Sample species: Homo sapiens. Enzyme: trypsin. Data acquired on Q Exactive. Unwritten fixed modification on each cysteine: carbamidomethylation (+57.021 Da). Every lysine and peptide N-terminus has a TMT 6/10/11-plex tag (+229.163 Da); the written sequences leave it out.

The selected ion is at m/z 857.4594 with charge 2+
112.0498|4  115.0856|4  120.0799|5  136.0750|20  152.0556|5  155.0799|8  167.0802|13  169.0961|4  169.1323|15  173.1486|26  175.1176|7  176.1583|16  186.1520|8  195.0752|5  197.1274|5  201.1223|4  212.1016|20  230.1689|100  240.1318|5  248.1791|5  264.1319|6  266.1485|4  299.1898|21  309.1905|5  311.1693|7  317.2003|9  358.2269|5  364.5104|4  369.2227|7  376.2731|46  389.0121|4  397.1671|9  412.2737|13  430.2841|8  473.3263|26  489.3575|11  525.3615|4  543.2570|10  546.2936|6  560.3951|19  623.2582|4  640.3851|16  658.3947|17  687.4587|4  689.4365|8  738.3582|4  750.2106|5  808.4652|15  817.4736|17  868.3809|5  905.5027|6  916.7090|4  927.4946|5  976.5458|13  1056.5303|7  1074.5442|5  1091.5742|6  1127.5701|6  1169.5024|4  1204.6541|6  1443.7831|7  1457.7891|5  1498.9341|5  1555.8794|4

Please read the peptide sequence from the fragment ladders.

The precursor, m/z 857.4594 with charge state 2+, has neutral mass 1712.904 Da.

y ions: C-terminus first, starting mass water plus a proton (19.018):
y1 376.2731: +357.2553 = K(+229.16)
y2 489.3575: +113.0844 = L/I
y3 560.3951: +71.0376 = A
y4 689.4365: +129.0414 = E
y6 905.5027: +216.0662 = possibly D + T, or E + S
y7 976.5458: +71.0431 = A
y8 1091.5742: +115.0284 = D
y9 1204.6541: +113.0799 = L/I
Spacing between the final y ion and MH+: 509.26 = an open gap

b ladder, starting at 1.007 for a proton, read from the N-terminus:
b1 397.1671: +396.1598 = S(+79.97) with the terminal +229.16
b(n) 738.3582: +341.1911 = an open gap

Joining the ladders at b 397.1671 and y 1204.6541: 113.10 = L/I

Combined: S[Phospho]LLDA<gap 216.0662>EALK. These steps give only the mass of each gap. Mass does not tell L from I, so L stands for either.

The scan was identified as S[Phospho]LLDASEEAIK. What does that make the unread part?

216.0662 Da is SE, whose residues add up to 216.075.
Peptide mass: 1712.900 Da (calculated).

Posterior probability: 99%
Assigned peaks:
intact tag 230.1689
y(1) 376.2731
b(1) 397.1671
b(2)-H3PO4 412.2737
y(2) 489.3575
b(3)-H3PO4 525.3615
y(8) 2+ 546.2936
y(3) 560.3951
b(4)-H3PO4 640.3851
y(4) 689.4365
b(4) 738.3582
prec-H3PO4 2+ 808.4652
y(6) 905.5027
b(7)-H3PO4 927.4946
y(7) 976.5458
b(8)-H3PO4 1056.5303
y(8)-NH3 1074.5442
y(8) 1091.5742
b(9)-H3PO4 1127.5701
y(9) 1204.6541